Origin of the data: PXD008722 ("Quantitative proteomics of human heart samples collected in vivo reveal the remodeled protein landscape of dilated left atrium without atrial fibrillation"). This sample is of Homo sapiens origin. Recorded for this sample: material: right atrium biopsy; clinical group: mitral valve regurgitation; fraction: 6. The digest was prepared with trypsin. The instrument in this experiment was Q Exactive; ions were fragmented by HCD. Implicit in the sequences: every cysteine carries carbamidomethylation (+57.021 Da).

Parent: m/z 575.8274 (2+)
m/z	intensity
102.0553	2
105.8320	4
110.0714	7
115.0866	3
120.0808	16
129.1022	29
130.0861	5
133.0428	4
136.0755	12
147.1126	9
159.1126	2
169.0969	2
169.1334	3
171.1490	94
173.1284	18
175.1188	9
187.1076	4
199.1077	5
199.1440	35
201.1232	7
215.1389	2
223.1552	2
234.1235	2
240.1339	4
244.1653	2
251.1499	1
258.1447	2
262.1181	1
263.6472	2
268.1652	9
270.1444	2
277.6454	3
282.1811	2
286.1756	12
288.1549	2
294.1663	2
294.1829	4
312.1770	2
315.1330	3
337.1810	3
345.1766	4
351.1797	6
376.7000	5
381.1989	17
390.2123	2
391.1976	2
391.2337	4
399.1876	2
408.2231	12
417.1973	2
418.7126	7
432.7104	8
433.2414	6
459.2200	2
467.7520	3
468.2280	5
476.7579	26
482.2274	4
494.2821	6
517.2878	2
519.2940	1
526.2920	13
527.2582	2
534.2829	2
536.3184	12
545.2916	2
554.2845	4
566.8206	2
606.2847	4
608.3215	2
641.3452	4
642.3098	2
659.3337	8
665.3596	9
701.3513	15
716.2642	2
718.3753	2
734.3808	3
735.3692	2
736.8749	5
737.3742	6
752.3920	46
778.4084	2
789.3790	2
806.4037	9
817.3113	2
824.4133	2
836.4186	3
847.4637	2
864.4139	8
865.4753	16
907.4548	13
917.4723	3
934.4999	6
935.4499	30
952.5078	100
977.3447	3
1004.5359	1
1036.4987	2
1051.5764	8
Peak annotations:
147.1126,y1
294.1829,y2
408.2231,y3
536.3184,y4
665.3596,y5
752.3920,y6
376.7000,y6(2+)
865.4753,y7
433.2414,y7(2+)
952.5078,y8
476.7579,y8(2+)
1051.5764,y9
526.2920,y9(2+)
199.1440,b2
286.1756,b3
1004.5359,b9
129.1022,y1-18
130.0861,y1-17
390.2123,y3-18
391.1976,y3-17
519.2940,y4-17
734.3808,y6-18
735.3692,y6-17
847.4637,y7-18
934.4999,y8-18
467.7520,y8-18(2+)
517.2878,y9-18(2+)
268.1652,b3-18
171.1490,a2
566.8206,parent-18(2+)
159.1126,int VS-28
169.0969,int VS-18
173.1284,int SL-28
187.1076,int VS
201.1232,int SL
234.1235,int NF-28
240.1339,int EK-18
258.1447,int EK
262.1181,int NF
270.1444,int SLS-18
288.1549,int SLS
345.1766,int SEK
417.1973,int SLSE
459.2200,int SEKN
102.0553,imm(E)
120.0808,imm(F)
Top candidate: VVSLSEKNFK [99%]
Molecular formula: C52H87N13O16
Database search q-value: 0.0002
Measured neutral mass: 1149.640 Da
Order not fixed by the main ion series: none